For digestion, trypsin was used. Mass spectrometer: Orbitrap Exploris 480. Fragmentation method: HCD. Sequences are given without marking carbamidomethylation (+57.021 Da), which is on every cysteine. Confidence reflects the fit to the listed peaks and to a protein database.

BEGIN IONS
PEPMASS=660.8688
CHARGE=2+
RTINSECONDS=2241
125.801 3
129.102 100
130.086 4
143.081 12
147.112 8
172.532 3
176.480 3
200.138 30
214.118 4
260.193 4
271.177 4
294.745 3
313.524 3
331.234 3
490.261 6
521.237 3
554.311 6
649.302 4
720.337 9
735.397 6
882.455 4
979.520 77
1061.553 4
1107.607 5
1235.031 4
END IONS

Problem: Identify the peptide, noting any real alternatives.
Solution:
1) AAAKPFFEQALK (0.99)

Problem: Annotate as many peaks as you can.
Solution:
m/z 147.112: y1 +K
m/z 260.193: y2 +L
m/z 331.234: y3 +A
m/z 735.397: y6 +FEQ
m/z 882.455: y7 +F
m/z 979.520: y8 +P
m/z 490.261: y8++
m/z 1107.607: y9 +K
m/z 554.311: y9++
m/z 143.081: b2 +AA
m/z 214.118: b3 +A
m/z 1061.553: b10
m/z 129.102: y1-H2O
m/z 130.086: y1-NH3
m/z 200.138: internal-AK
m/z 271.177: internal-AAK
m/z 521.237: internal-PFFE

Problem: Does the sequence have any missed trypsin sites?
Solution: None present.

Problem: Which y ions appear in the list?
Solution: y1, y2, y3, y6, y7, y8 and y9.